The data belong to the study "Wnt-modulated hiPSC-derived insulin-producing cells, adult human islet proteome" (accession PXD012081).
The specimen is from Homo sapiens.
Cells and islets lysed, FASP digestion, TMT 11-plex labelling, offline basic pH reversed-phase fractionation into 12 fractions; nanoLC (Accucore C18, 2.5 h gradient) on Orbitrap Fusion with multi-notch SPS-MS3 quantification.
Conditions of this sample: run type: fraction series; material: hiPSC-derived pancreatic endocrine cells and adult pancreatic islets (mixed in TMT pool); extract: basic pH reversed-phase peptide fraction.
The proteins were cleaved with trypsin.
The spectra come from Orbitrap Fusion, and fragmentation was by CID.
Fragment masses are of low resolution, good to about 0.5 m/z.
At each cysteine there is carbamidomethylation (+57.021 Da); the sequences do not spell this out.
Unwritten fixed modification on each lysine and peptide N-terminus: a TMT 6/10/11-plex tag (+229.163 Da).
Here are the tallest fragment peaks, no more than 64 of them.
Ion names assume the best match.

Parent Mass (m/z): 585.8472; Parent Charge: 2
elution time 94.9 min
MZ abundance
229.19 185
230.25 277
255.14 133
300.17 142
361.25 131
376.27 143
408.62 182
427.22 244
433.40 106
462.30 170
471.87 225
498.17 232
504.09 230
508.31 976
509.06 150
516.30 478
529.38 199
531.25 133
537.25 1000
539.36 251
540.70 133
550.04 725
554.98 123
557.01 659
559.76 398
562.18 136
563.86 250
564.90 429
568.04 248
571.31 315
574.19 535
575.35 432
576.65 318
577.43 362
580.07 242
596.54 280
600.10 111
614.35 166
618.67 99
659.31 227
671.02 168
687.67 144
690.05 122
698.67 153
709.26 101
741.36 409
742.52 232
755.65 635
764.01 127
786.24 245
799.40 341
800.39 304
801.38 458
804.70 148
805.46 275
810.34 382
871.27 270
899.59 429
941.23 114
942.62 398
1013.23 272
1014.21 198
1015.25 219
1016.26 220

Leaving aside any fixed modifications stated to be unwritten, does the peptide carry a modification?
No, there is none to report.

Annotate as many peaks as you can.
596.54 -> y5+, 810.34 -> y7+, 361.25 -> b1+, 462.30 -> b2+, 899.59 -> b6+, 255.14 -> y2-NH3+, 576.65 -> prec-H2O++

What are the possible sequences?
MTLPNLPR
Conf.: 0.95

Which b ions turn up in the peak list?
b1, b2 and b6.